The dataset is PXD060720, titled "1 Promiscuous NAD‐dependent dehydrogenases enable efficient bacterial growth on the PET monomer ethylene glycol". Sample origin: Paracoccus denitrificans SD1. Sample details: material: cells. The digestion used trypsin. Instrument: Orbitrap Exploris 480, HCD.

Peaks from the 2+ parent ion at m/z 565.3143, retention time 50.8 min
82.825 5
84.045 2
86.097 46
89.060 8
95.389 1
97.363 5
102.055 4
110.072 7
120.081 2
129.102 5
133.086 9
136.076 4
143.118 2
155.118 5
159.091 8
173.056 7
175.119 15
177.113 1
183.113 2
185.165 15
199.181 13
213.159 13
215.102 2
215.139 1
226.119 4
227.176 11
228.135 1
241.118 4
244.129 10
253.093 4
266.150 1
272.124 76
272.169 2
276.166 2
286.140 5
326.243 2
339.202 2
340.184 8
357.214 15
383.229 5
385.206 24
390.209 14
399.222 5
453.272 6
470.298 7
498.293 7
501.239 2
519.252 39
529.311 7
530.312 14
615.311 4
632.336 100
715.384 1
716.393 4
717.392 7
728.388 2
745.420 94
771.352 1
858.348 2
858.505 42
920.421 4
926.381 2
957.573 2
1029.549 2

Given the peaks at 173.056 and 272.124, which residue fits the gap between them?
A gap of 99.068 fits valine (V), residue mass 99.068.

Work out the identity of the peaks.
84.045,imm. E-H2O
86.097,imm. L/I
102.055,imm. E
173.056,b2
175.119,y1
185.165,internal-VL-CO
199.181,internal-LL-CO
213.159,internal-VL
215.102,internal-DV
227.176,internal-LL
244.129,a3
272.124,b3
276.166,y2
326.243,internal-VLL
357.214,a4
385.206,b4
390.209,y3
470.298,a5
498.293,b5
501.239,y4-H2O
519.252,y4
615.311,y5-NH3
632.336,y5
728.388,y6-NH3
745.420,y6
858.505,y7
957.573,y8

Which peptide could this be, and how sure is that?
1. GDVLLLENTR (secure, 99%)

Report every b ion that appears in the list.
b2, b3, b4 and b5.